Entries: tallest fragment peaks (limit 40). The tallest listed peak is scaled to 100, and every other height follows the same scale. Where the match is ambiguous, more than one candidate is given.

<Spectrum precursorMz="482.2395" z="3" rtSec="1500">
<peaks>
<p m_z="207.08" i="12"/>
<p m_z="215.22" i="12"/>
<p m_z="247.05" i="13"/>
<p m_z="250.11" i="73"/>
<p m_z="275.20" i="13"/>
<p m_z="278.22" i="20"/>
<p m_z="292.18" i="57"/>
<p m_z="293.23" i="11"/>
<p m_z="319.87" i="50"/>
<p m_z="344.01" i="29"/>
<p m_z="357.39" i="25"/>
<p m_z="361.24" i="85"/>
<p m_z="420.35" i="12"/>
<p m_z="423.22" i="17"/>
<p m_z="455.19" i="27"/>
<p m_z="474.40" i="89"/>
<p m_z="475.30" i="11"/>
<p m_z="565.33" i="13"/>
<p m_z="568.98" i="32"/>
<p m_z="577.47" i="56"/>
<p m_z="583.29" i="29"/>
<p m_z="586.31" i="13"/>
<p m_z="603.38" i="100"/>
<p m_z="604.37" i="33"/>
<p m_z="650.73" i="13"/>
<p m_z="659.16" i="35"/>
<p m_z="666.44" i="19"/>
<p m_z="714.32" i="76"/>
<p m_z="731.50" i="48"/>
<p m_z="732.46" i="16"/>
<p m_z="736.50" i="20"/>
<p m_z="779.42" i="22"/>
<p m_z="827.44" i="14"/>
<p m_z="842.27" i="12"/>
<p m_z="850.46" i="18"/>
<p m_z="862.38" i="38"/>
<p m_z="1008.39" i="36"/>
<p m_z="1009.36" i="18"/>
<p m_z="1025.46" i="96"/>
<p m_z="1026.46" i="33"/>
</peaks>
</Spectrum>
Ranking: {"GAYKYMQEIWR": 0.99}
Modified residues: none | Error: -0.2 ppm | Bonds covered: 8 of 10 | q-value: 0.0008 | Taxon: Caenorhabditis elegans | Measured neutral mass: 1443.697 Da | Order taken from the database: G1-A2, W10-R11
Matched peaks: 361.24 -> y2 | 474.40 -> y3 | 603.38 -> y4 | 731.50 -> y5 | 862.38 -> y6 | 1025.46 -> y7 | 577.47 -> y8^2 | 659.16 -> y9^2 | 420.35 -> b4 | 583.29 -> b5 | 714.32 -> b6 | 842.27 -> b7 | 586.31 -> y4-NH3 | 565.33 -> b5-H2O | 292.18 -> b3 or b5^2 | 475.30 -> y3+i | 604.37 -> y4+i | 732.46 -> y5+i | 1026.46 -> y7+i

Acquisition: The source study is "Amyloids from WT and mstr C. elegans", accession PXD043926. Sample source (organism): Caenorhabditis elegans. The protein sample was treated with trypsin for digestion. Recorded with HCD fragmentation (instrument: Orbitrap Fusion Lumos). Fragment tolerance: 0.5 m/z.